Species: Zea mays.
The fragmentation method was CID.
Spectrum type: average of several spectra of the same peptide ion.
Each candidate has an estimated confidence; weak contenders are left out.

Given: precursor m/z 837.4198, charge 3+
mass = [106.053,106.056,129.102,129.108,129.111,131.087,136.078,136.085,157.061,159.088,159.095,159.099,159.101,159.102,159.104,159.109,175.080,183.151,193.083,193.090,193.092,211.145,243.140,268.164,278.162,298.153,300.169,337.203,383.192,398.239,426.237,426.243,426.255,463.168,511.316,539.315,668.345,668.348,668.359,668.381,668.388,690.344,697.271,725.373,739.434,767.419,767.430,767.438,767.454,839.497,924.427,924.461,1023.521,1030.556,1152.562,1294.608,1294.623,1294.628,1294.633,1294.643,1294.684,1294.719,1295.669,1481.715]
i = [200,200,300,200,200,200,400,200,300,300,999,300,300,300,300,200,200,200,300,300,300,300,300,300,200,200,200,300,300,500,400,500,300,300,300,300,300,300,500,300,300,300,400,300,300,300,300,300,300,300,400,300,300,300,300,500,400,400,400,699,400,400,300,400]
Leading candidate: KVPYSDAYVEAAWPLGSAIEVASS
Certainty: highly likely, 90%
Next best: none
PTMs: none
Calculated monoisotopic mass: 2509.2377 Da
Intensity explained: 20%
Peak labels: {"y1+ +S": 106.053, "y2+ +S": 193.083, "y11+": 1030.556, "b6+": 690.344, "b8+ +AY": 924.461, "b9+ +V": 1023.521, "b10+ +E": 1152.562, "b12+ +AA": 1294.633, "b2-NH3+": 211.145, "imm(Y)": 136.078, "imm(W)": 159.095}